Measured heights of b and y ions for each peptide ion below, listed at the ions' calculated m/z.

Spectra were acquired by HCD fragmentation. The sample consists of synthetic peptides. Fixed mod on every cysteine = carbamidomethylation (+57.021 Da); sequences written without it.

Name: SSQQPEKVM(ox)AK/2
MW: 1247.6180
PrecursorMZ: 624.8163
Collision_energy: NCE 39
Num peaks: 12
147.113 218 y1
175.071 204 b2
218.150 202 y2
303.130 150 b3
365.185 410 y3
409.726 73 y7²⁺
431.188 104 b4
464.254 270 y4
592.349 200 y5
721.391 86 y6
818.444 999 y7
884.447 77 b8

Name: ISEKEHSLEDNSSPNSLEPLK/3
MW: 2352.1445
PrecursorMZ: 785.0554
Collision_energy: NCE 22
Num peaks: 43
147.113 92 y1
201.123 62 b2
260.197 18 y2
357.250 419 y3
406.201 25 b7²⁺
449.256 439 y8²⁺
462.743 74 b8²⁺
486.292 84 y4
492.772 105 y9²⁺
527.264 214 b9²⁺
536.288 17 y10²⁺
584.778 323 b10²⁺
593.309 37 y11²⁺
599.376 27 y5
641.799 244 b11²⁺
685.315 310 b12²⁺
715.344 65 y13²⁺
724.362 81 b6
728.831 621 b13²⁺
771.886 25 y14²⁺
777.358 31 b14²⁺
800.451 61 y7
811.394 42 b7
815.402 28 y15²⁺
834.379 30 b15²⁺
877.895 34 b16²⁺
883.931 22 y16²⁺
897.504 670 y8
924.479 33 b8
934.437 48 b17²⁺
984.536 203 y9
998.958 194 b18²⁺
1012.500 23 y18²⁺
1047.485 999 b19²⁺
1053.521 29 b9
1071.568 110 y10
1077.021 38 y19²⁺
1104.027 50 b20²⁺
1120.537 139 y20²⁺
1185.611 42 y11
1300.638 45 y12
1429.681 34 y13
1456.655 50 b13

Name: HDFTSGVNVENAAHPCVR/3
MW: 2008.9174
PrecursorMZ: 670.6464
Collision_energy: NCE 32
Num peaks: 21
175.119 336 y1
253.093 458 b2
334.668 118 y5²⁺
479.225 131 b9²⁺
531.271 999 y4
633.804 100 y11²⁺
636.286 128 b12²⁺
645.263 200 b6
668.330 361 y5
711.849 121 y13²⁺
739.367 286 y6
744.331 246 b7
810.404 266 y7
858.374 370 b8
924.447 473 y8
936.937 198 y17²⁺
957.442 162 b9
1053.489 286 y9
1086.485 207 b10
1266.601 133 y11
1342.602 123 b13

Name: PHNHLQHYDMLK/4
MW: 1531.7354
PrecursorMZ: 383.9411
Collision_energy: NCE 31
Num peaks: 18
147.113 999 y1
235.119 498 b2
243.614 78 b4²⁺
260.197 364 y2
349.162 213 b3
364.185 100 b6²⁺
381.509 704 b9³⁺
391.237 245 y3
403.697 110 y6²⁺
432.715 265 b7²⁺
479.235 140 y11³⁺
486.221 145 b4
506.264 358 y4
514.246 117 b8²⁺
571.760 864 b9²⁺
599.305 147 b5
669.328 259 y5
727.363 210 b6

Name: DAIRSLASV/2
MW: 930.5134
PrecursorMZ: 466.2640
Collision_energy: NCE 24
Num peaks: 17
118.086 295 y1
187.071 79 b2
205.118 650 y2
276.155 66 y3
300.155 16 b3
328.690 25 b6²⁺
364.208 56 b7²⁺
373.232 6 y7²⁺
407.725 94 b8²⁺
456.257 41 b4
476.271 7 y5
543.289 32 b5
632.373 128 y6
656.373 283 b6
727.410 999 b7
745.457 141 y7
814.442 603 b8

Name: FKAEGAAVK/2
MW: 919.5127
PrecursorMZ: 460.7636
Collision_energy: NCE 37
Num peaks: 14
147.113 751 y1
246.181 544 y2
276.171 242 b2
317.218 295 y3
347.208 123 b3
387.229 204 y8²⁺
388.255 94 y4
445.277 339 y5
533.272 21 b5
574.320 216 y6
604.309 78 b6
645.357 999 y7
675.346 116 b7
773.452 117 y8